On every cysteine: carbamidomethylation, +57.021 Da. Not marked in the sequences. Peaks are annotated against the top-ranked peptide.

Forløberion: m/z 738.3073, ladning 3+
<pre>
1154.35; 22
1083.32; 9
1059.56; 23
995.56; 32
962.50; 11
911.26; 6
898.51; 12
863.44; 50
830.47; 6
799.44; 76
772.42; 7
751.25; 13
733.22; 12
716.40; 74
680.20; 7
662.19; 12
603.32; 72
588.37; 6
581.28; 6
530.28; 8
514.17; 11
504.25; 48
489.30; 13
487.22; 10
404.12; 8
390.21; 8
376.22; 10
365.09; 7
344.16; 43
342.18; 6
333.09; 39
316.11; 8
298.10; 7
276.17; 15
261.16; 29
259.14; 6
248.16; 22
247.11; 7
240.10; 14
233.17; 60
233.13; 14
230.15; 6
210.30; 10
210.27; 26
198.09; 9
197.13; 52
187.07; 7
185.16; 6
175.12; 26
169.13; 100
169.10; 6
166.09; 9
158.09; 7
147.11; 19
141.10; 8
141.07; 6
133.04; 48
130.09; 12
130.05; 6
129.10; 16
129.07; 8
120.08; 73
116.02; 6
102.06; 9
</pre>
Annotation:
* 175.12 = y1
* 276.17 = y2
* 390.21 = y3
* 504.25 = y4
* 603.32 = y5
* 716.40 = y6
* 863.44 = y7
* 962.50 = y8
* 1059.56 = y9
* 530.28 = y9^2+
* 187.07 = b2
* 316.11 = b3
* 680.20 = b6
* 751.25 = b7
* 911.26 = b8
* 1083.32 = b10
* 1154.35 = b11
* 158.09 = y1-NH3
* 259.14 = y2-NH3
* 487.22 = y4-NH3
* 799.44 = y7-CH4SO
* 898.51 = y8-CH4SO
* 995.56 = y9-CH4SO
* 298.10 = b3-H2O
* 662.19 = b6-H2O
* 733.22 = b7-H2O
* 102.06 = a1
* 333.09 = internal CGD
* 344.16 = internal PVM(+15.99)
* 365.09 = internal CM(+15.99)G
* 404.12 = internal ACGD
* 133.04 = imm. C(cam)
Ranking:
- EGECM(+15.99)GACGDAPVM(+15.99)IVNNTR (confidence 0.99)
Molecular formula: C85H141N27O34S4
Monoisotopic mass: 2211.9017 Da
Error: -0.7 ppm
Protein match: NADH dehydrogenase chain E (nuoE, Q0KCS6)
Location: 122-141
Precursor neutral mass: 2211.900 Da
Order not shown by the fragments: E1-G2, C4-G6, G9-D10

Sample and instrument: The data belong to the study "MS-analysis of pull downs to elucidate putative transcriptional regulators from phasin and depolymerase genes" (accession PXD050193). The sample material stems from Cupriavidus necator H16. Sample conditions: strain: Re2058/pCB113 (derived from H16); material: promoter pull-down eluate from crude protein extract; medium: mineral salts medium with canola oil and urea; treatment: promoter DNA pull-down. Protein cleavage by trypsin. The data come from Q Exactive HF. Peaks come from MaxQuant's processed lists, in which most multiply charged fragments are given as 1+.